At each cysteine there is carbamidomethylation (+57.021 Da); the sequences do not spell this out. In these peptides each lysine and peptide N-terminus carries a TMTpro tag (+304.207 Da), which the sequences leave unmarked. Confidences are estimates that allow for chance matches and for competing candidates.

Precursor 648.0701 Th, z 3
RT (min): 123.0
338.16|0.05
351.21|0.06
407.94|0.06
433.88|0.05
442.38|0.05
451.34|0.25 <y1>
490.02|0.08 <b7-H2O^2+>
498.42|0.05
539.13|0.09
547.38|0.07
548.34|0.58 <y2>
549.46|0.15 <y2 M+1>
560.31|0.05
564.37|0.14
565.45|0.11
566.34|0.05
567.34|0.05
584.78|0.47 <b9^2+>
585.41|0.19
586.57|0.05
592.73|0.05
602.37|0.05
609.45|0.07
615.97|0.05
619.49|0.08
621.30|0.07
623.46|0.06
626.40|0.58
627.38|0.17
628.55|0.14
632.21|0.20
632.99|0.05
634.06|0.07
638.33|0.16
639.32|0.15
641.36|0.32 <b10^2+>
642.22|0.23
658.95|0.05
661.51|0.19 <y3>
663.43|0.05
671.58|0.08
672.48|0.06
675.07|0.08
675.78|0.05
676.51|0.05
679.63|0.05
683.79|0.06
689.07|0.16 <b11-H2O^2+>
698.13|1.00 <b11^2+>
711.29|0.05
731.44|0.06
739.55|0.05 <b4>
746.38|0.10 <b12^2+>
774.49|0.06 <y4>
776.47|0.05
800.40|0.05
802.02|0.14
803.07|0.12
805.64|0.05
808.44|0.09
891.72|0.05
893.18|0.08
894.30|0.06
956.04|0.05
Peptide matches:
1) ALIHGSIGDILPK	99%
Modified residues: only the fixed ones; Chemical formula: C77[13C]14H154N18[15N]4O23; Precursor mass error: -1.2 ppm; Explained intensity: 42%; Bonds covered: 5 of 12; Precursor neutral mass: 1941.188 Da; Order not shown by the fragments: A1-H4, G5-D9

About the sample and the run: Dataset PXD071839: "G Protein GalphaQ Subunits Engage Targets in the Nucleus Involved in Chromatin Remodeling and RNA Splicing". The sample comes from Homo sapiens. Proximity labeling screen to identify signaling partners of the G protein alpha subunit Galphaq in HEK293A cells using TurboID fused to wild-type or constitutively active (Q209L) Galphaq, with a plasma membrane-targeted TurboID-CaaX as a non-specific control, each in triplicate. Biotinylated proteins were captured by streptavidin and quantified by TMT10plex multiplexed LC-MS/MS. The proteins had been digested by trypsin. Instrument used: Orbitrap Fusion. Fragmentation used: CID. Fragments were measured at unit resolution, so match them within 0.5 m/z.